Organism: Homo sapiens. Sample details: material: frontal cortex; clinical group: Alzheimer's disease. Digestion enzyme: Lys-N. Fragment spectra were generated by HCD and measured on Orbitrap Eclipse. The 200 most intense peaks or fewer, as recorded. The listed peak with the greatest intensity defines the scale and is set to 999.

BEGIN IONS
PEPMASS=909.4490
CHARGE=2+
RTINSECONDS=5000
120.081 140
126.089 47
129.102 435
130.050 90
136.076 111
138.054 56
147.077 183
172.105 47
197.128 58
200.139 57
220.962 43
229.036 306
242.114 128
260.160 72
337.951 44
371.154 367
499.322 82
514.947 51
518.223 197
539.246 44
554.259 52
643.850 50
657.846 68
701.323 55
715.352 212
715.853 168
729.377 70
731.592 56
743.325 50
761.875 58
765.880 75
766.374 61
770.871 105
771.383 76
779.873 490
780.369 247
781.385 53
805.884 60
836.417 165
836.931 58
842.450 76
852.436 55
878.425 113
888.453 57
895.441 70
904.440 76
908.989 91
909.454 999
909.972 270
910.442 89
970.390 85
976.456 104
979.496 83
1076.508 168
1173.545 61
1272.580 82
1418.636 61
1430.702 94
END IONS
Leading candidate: KASIVDDIHSTFDELQ
Confidence: 99%
Also possible: nothing close
Calculated monoisotopic mass: 1816.8843 Da
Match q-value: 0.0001
Protein match: Tripartite motif-containing protein 2 (TRIM2, Q9C040)
Observed mass: 1816.883 Da
Ion assignments:
y1+ 147.077
y2+ 260.160
y12+ 1418.636
b2+ 200.139
b5+ 499.322
b7+ 729.377
b8+ 842.450
b12++ 657.846
b13++ 715.352
b14++ 779.873
b15++ 836.417
y1-NH3+ 130.050
y12-NH3++ 701.323
b14-H2O++ 770.871
prec++ 909.454
imm F 120.081
b13++ 13C 715.853
b14++ 13C 780.369